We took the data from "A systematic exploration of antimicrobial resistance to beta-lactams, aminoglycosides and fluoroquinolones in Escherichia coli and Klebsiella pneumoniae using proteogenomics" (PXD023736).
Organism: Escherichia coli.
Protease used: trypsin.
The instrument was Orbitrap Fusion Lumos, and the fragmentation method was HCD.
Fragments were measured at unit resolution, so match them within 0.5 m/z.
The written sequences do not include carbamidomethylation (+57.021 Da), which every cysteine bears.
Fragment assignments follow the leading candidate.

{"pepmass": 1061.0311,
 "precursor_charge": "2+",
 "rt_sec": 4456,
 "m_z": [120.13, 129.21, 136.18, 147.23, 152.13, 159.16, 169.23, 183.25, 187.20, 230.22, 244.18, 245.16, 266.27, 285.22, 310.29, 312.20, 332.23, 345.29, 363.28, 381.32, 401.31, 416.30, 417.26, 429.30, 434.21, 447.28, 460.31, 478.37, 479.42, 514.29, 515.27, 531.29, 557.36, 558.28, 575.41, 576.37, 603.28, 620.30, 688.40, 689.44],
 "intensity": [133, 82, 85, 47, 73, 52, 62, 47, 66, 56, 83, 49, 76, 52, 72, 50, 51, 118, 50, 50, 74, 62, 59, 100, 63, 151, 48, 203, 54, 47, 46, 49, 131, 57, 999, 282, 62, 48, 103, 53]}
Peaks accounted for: 147.23 y1 | 310.29 y2 | 381.32 y3 | 478.37 y4 | 575.41 y5 | 688.40 y6 | 187.20 b2 | 244.18 b3 | 620.30 b6 | 129.21 y1-18 | 460.31 y4-18 | 557.36 y5-18 | 169.23 b2-18 | 603.28 b6-17 | 120.13 immonium F | 136.18 immonium Y | 479.42 y4 isotope | 576.37 y5 isotope | 689.44 y6 isotope
ID: ADGFNDIGINMVWLPPAYK, probability 99%
Formula: C99H145N23O27S
Calculated mass: 2120.0401 Da
Share of listed intensity explained: 66%
Backbone bonds with an ion: 9 of 18
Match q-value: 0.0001
Source protein: Cytoplasmic alpha-amylase (amyA, P26612)
Stretches of unproven order: A1-D2, F4-D6, I7-W13